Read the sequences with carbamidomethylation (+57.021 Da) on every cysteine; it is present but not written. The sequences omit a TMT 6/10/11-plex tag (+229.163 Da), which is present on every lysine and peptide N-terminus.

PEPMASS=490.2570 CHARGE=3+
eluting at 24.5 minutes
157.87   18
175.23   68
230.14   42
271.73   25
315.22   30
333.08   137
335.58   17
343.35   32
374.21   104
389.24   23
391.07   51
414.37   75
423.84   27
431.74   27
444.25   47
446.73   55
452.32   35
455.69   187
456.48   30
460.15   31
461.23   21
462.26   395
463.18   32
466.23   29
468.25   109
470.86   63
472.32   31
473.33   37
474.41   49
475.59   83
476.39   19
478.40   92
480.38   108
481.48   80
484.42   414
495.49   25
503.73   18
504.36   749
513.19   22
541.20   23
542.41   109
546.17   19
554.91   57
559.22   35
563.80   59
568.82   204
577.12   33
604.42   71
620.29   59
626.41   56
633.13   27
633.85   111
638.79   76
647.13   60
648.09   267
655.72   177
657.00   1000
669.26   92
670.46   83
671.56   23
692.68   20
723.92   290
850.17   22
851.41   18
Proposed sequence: no peptide assigned
Precursor neutral mass: 1467.749 Da

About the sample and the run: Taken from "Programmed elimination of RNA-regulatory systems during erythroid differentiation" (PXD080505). Species listed for the study: Homo sapiens and Mus musculus. Experimental condition: material: sorted blood reticulocytes; method: TMT multiplexed, SPS-MS3 with FAIMS; fraction: BPRP fraction 12. For digestion, trypsin was used. MS2 fragmentation method: CID. Fragment m/z values are accurate only to about 0.5.